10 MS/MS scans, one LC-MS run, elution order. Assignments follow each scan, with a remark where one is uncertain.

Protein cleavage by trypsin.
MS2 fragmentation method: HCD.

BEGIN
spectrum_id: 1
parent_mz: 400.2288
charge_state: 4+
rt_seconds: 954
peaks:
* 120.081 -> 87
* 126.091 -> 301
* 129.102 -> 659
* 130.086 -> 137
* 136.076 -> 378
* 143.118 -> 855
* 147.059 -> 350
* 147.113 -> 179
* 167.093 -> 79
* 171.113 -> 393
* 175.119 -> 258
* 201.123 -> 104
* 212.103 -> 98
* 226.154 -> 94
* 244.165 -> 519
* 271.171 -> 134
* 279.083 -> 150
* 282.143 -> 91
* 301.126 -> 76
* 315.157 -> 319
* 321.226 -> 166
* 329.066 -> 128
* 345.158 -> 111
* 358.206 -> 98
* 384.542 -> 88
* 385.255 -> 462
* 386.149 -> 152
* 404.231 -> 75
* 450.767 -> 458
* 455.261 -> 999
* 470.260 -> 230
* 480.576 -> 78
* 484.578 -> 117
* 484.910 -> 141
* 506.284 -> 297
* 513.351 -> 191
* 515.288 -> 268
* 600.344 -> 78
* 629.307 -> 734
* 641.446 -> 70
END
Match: VEK(ac)AVESGDKKPLR
Reliability: 60%
Alternative assignments: (ac)-VEKAVESGDKKPLR 25%
The fragments leave the site open.
Precursor neutral mass: 1596.886 Da
Annotated peaks (first sequence): 143.118: imm(K(ac)), 385.255: y3, 450.767: y8 2+, 126.091: imm(K(ac)-NH3), 506.284: y9-H2O 2+, 515.288: y9 2+, 175.119: y1, 470.260: b4, 513.351: y4, 321.226: y5 2+, 201.123: a2, 600.344: y11 2+, 641.446: y5

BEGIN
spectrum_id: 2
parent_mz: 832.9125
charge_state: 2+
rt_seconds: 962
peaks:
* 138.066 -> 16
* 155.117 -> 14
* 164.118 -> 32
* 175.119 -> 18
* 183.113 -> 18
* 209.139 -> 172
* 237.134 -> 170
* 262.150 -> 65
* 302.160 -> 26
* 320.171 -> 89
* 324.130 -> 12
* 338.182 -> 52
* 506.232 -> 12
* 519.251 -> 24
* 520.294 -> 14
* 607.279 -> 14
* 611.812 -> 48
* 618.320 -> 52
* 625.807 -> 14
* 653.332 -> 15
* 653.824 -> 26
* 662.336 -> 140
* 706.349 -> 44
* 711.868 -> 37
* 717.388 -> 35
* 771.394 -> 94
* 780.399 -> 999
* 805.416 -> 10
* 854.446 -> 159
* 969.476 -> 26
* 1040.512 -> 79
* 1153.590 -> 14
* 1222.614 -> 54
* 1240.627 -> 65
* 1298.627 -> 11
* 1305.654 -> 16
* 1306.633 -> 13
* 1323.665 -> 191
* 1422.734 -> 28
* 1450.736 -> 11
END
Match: AFSIDNNANVVSQER as its M+1 isotope
Reliability: 25%
Precursor neutral mass: 1663.810 Da (M+1 peak)
Annotated peaks: 618.320: y5, 717.388: y6, 519.251: y4, 175.119: y1

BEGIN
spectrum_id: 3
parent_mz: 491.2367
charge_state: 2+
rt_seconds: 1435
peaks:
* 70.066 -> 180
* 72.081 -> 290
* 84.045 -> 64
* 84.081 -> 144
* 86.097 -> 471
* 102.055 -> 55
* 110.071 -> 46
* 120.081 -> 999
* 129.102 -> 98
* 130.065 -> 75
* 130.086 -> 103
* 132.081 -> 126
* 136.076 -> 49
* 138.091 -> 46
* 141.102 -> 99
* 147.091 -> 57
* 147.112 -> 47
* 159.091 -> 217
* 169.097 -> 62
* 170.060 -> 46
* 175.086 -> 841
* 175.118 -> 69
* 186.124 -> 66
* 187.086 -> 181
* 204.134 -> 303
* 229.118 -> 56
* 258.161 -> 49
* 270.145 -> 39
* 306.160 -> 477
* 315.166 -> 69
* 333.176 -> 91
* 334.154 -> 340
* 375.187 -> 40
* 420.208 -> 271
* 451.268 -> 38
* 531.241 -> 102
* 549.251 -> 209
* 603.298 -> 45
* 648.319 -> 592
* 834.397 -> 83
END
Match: FWVESE(cam)K
Reliability: 70%
Precursor neutral mass: 980.459 Da
Annotated peaks: 120.081: imm(F), 648.319: y5, 306.160: a2, 334.154: b2, 72.081: imm(V), 420.208: y3, 159.091: imm(W), 549.251: y4, 84.081: imm(K-NH3), 130.086: y1-NH3, 531.241: y4-H2O, 129.102: y1-H2O, 333.176: y2, 834.397: y6, 315.166: y2-H2O, 84.045: imm(E-H2O), 229.118: int. VE, 102.055: imm(E), 147.112: y1

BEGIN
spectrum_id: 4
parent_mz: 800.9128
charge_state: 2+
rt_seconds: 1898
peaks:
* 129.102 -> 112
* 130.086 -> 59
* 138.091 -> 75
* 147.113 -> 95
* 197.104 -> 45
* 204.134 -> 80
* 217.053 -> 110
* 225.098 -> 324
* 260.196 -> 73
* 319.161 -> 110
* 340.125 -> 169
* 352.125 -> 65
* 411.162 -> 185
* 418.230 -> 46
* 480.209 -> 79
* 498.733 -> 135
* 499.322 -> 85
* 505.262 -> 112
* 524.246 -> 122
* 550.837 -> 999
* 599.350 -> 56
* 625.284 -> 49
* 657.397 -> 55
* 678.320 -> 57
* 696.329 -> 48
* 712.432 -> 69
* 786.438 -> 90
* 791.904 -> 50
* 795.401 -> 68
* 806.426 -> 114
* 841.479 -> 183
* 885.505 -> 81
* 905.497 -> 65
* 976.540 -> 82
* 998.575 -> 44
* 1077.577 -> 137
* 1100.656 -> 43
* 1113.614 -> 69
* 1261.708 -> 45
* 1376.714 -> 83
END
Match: SHDALTAVTSLSVD(cam)K
Reliability: 75%
Precursor neutral mass: 1599.811 Da
Annotated peaks: 225.098: b2, 411.162: b4, 340.125: b3, 1077.577: y10, 524.246: b5, 806.426: y7, 505.262: y4, 129.102: y1-H2O, 319.161: y2, 147.113: y1, 1376.714: y13, 976.540: y9, 795.401: b8, 905.497: y8, 130.086: y1-NH3, 678.320: b7-H2O, 791.904: p-H2O 2+, 696.329: b7, 418.230: y3, 1261.708: y12, 197.104: a2

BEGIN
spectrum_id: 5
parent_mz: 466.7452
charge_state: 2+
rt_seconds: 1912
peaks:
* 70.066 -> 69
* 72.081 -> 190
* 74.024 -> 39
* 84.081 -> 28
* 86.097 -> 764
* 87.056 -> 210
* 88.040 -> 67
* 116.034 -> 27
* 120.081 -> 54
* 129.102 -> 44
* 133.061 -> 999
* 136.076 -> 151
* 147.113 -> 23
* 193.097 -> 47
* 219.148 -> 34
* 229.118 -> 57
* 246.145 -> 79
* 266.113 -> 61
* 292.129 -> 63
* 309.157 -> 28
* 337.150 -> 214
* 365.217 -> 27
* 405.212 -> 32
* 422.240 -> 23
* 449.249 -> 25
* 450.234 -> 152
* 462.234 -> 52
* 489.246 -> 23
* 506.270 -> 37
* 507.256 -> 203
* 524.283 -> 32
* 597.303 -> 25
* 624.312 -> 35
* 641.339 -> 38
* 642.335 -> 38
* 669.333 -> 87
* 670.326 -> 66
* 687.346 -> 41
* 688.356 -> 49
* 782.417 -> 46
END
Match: not identified
Precursor neutral mass: 931.476 Da

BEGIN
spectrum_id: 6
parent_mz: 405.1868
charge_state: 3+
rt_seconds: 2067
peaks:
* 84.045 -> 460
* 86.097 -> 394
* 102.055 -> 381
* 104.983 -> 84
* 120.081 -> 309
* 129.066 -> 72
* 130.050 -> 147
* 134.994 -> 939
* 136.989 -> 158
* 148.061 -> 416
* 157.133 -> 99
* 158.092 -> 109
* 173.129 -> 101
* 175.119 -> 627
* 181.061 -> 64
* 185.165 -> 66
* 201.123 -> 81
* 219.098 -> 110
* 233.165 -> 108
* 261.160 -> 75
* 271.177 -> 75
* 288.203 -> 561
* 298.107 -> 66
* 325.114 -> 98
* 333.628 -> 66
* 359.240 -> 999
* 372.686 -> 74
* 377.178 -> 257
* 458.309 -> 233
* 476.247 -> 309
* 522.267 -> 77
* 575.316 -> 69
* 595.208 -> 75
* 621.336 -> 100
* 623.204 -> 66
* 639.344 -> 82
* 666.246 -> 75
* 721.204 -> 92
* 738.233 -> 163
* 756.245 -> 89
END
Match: ENEPFDVALR + an aluminium ion in place of three protons (+23.958 Da) (site open)
Reliability: 90%
Precursor neutral mass: 1212.539 Da
Annotated peaks: 359.240: y3, 175.119: y1, 288.203: y2, 84.045: imm(E-H2O), 86.097: imm(L/I), 102.055: a1, 120.081: imm(F), 458.309: y4, 738.233: b6-H2O, 158.092: y1-NH3, 756.245: b6, 271.177: y2-NH3, 372.686: y6 2+

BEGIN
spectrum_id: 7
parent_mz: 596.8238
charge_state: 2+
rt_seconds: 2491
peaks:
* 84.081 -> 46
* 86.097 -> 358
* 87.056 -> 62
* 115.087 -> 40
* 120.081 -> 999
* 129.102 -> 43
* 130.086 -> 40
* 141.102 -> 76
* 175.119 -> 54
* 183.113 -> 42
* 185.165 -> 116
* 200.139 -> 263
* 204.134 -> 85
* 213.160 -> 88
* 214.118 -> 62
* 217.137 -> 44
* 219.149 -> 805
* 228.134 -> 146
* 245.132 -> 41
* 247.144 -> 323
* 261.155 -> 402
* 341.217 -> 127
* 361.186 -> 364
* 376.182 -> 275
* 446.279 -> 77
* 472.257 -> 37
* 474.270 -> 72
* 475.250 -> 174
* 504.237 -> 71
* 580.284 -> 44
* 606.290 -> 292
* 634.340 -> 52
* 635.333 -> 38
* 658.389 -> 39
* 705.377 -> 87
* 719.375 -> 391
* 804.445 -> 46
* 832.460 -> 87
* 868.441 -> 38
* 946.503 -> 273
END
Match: FVNILMVD(cam)GK
Reliability: 55%
Alternative assignments: FVNILMVDGK(cam) 10%
The fragments leave the site open.
Precursor neutral mass: 1191.633 Da
Annotated peaks (first sequence): 120.081: imm(F), 219.149: a2, 719.375: y6, 361.186: b3, 86.097: imm(L/I), 247.144: b2, 606.290: y5, 376.182: y3, 946.503: y8, 200.139: int. NI-CO, 475.250: y4, 228.134: int. NI, 341.217: int. NIL, 832.460: y7, 204.134: y2, 446.279: a4, 474.270: b4, 214.118: int. VN, 87.056: imm(N), 84.081: imm(K-NH3), 217.137: int. LM-CO, 129.102: y1-H2O, 245.132: int. LM, 130.086: y1-NH3, 472.257: int. NILM

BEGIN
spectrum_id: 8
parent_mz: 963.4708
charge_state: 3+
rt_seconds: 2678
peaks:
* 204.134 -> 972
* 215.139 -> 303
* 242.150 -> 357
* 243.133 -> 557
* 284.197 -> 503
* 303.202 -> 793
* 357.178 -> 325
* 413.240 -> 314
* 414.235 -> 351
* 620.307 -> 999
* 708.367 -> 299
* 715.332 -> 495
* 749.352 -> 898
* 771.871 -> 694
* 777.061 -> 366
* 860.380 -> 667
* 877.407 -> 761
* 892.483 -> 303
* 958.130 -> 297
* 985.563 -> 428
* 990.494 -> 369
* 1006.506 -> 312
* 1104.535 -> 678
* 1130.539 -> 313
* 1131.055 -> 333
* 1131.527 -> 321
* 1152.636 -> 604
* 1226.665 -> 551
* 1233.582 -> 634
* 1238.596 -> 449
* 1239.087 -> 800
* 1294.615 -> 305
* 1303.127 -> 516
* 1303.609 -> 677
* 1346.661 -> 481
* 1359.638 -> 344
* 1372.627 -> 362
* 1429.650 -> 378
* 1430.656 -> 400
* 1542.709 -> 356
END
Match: unassigned
Precursor neutral mass: 2887.391 Da

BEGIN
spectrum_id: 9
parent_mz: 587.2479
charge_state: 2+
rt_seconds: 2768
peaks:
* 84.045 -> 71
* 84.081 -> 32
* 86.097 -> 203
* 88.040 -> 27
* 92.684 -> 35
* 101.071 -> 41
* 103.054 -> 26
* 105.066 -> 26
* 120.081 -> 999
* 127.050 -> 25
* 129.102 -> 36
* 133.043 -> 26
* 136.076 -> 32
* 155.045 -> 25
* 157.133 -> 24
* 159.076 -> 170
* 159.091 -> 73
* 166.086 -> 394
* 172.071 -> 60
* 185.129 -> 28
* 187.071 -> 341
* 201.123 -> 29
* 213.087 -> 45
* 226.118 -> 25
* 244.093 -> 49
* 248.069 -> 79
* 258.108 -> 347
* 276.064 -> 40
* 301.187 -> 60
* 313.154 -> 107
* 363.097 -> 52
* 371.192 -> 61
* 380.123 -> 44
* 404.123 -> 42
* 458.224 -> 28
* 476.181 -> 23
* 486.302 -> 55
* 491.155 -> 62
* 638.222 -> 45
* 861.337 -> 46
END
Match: DAALSC(cam)DQFF
Reliability: 99%
Calculated monoisotopic mass: 1172.4808 Da | Bond coverage: 6 of 9 | Precursor neutral mass: 1172.481 Da | Residues whose order the peaks leave open: D1-A2, C6-Q8
Annotated peaks: 120.081: imm(F), 166.086: y1, 258.108: b3, 187.071: b2, 86.097: imm(L/I), 159.076: a2, 313.154: y2, 248.069: int. SC(cam), 84.045: imm(Q-NH3), 491.155: int. SC(cam)DQ, 371.192: b4, 363.097: int. SC(cam)D, 244.093: int. DQ, 861.337: b8, 404.123: int. C(cam)DQ, 101.071: imm(Q), 276.064: int. C(cam)D, 201.123: int. LS, 185.129: int. AL, 458.224: b5, 88.040: a1, 133.043: imm(C(cam)), 157.133: int. AL-CO, 476.181: int. LSC(cam)D

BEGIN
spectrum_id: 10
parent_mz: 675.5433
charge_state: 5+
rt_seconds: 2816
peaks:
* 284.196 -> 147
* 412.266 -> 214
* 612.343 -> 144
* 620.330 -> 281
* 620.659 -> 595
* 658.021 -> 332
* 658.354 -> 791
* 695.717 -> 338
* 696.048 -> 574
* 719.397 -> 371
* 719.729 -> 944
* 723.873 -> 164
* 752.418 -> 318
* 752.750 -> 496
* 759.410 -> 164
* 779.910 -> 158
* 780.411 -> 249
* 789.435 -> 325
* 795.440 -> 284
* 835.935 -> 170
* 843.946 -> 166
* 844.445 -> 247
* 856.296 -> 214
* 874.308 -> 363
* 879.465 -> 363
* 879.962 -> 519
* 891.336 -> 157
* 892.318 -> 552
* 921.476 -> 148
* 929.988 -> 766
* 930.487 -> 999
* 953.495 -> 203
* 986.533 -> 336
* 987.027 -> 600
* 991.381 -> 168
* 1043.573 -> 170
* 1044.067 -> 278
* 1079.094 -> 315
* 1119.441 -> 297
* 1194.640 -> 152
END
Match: (carb)-GTNDSGSTEVQVALLTAQINHLQGHFAEHKK
Reliability: 60%
Alternative assignments: DANDTGSTEVQVALLTAQINHLQGHFAEHKK as its M+1 isotope 10%
The evidence is split between these peptides.
Precursor neutral mass: 3372.680 Da
Annotated peaks (first sequence): 930.487: y16 2+ 13C, 719.729: y19 3+ 13C, 929.988: y16 2+, 987.027: y17 2+ 13C, 620.659: y16 3+ 13C, 696.048: y18 3+ 13C, 892.318: b9, 879.962: y15 2+ 13C, 752.750: y20 3+ 13C, 719.397: y19 3+, 879.465: y15 2+, 874.308: b9-H2O, 695.717: y18 3+, 986.533: y17 2+, 658.021: y17 3+, 752.418: y20 3+, 1119.441: b11, 620.330: y16 3+, 780.411: y13 2+ 13C, 844.445: y14 2+ 13C, 412.266: y3, 953.495: y8, 991.381: b10, 843.946: y14 2+, 759.410: y6, 779.910: y13 2+, 1194.640: y10, 921.476: y16-NH3 2+, 284.196: int. VAL, 612.343: y5